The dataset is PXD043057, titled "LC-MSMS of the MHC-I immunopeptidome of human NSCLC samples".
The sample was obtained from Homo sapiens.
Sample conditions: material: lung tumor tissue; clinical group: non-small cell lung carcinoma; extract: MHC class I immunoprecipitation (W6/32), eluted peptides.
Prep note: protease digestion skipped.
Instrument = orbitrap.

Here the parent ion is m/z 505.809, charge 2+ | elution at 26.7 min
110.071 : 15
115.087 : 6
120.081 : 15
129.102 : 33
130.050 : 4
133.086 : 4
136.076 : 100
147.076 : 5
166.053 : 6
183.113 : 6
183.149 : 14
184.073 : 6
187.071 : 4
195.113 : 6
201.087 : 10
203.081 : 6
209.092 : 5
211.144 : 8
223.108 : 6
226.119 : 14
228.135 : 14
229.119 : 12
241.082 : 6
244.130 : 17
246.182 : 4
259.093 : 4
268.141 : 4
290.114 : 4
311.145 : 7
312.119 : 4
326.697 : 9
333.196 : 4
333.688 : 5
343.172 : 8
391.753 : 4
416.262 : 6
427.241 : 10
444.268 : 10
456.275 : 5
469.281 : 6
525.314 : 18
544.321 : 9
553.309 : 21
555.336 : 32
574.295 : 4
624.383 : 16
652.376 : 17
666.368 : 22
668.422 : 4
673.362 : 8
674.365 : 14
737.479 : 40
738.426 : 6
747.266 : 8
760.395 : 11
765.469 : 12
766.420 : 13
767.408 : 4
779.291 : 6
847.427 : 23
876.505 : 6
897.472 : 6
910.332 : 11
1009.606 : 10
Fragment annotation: 228.135 = y2-H2O, 229.119 = y2-NH3, 268.141 = b2-NH3, 326.697 = b6^2, 427.241 = b4, 456.275 = y4, 555.336 = b5, 652.376 = b6, 737.479 = a7, 765.469 = b7, 876.505 = b8-NH3
Suggested sequence: QRAAKPLQV (prob. 0.90)
Cleavages seen: 4 of 8
Source protein: Serine/threonine-protein kinase VRK3 (VRK3, Q8IV63)
Residues: 219-227
Organism: Homo sapiens
Order not shown by the fragments: Q1-A4, Q8-V9